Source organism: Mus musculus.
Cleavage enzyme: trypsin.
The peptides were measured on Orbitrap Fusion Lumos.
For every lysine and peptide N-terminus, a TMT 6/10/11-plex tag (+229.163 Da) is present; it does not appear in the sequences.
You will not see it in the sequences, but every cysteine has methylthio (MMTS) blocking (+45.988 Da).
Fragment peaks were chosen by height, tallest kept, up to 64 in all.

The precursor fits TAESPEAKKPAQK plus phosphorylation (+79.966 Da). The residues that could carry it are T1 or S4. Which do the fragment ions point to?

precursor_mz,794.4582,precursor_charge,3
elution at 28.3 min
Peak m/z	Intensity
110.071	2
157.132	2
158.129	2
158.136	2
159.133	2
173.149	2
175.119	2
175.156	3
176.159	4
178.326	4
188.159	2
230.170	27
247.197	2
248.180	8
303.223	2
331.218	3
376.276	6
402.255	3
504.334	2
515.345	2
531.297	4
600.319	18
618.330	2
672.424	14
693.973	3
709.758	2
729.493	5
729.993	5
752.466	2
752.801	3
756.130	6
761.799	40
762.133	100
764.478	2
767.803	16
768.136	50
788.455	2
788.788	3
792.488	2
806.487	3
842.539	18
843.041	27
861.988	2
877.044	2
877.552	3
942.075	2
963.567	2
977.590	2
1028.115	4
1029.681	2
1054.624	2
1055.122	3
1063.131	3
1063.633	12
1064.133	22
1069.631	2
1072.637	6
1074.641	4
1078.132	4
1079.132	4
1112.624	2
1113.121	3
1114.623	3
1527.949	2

S4 carries the modification: TAES[Phospho]PEAKKPAQK. Modification at S4 explains b1 at 331.218, b2 at 402.255 and b3 at 531.297; modification at T1 does not.

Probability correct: 0.99
Peaks accounted for: {"intact tag": 230.170, "a1": 303.223, "b1": 331.218, "y1": 376.276, "b2": 402.255, "y2": 504.334, "y5^2": 515.345, "b3": 531.297, "b4-98": 600.319, "y4": 672.424, "y6^2": 693.973, "y7^2": 729.493, "y7^2 13C": 729.993, "parent-98^3": 761.799, "parent-98^3 13C": 762.133, "parent-18^3": 788.455, "parent-17^3": 788.788, "b9-98^2": 806.487, "y9^2": 842.539, "y9^2 13C": 843.041, "y10-98^2": 877.044, "y10-98^2 13C": 877.552, "y5": 1029.681}